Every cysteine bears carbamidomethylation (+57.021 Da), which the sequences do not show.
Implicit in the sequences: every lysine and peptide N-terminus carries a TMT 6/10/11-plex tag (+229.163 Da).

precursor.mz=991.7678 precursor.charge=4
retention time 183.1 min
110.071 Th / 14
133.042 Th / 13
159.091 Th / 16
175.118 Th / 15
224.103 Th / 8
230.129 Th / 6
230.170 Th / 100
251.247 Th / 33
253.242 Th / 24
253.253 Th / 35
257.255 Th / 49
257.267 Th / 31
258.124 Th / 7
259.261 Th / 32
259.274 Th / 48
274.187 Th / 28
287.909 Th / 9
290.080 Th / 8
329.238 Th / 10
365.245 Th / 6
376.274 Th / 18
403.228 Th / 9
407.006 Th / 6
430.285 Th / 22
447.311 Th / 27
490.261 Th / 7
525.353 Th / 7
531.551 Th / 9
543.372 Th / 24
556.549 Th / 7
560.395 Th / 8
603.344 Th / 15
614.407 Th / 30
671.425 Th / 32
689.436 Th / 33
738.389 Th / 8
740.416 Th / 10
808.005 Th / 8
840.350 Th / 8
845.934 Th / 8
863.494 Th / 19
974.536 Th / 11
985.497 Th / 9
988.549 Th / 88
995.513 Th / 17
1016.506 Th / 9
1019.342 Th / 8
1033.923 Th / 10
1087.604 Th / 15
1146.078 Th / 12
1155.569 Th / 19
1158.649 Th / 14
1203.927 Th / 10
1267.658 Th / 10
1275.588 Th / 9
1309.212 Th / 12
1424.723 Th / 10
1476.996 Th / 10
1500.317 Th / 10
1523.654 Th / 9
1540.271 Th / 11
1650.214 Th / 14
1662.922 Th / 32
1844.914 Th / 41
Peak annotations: 175.118 = y1 +R; 274.187 = y2 +V; 403.228 = y3 +E; 490.261 = y4 +S; 603.344 = y5 +L; 863.494 = y7 +FI; 1844.914 = y16; 329.238 = b1 +V; 430.285 = b2 +T; 543.372 = b3 +L; 614.407 = b4 +A; 671.425 = b5 +G; 988.549 = b8 +TTD; 1087.604 = b9 +V; 1158.649 = b10 +A; 974.536 = y8-NH3; 525.353 = b3-H2O; 133.042 = imm(C(cam)); 230.170 = intact tag
First choice: VTLAGTTDVACEVTDKPSPSENEIQFILSEVR (90%)
Elemental formula: C166[13C]8H285N41[15N]2O59S
Precursor mass error: -3.3 ppm
Intensity explained: 42%
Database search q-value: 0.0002
Protein's organism: Mytilus galloprovincialis
Measured neutral mass: 3963.042 Da
Stretches of unproven order: T6-D8, C11-K16, P17-Q25, F26-I27

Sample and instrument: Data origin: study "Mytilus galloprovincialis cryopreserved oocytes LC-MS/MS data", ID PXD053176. Sample organism: Mytilus galloprovincialis. Sample details: material: oocytes; multiplexed conditions: seawater control, DMSO 1.5 M, ethylene glycol 1.5 M, each cryoprotectant with flash freezing or monitored slow freezing; fraction: 5. Peptides were produced with trypsin as the protease. MS instrument: LTQ Orbitrap Elite.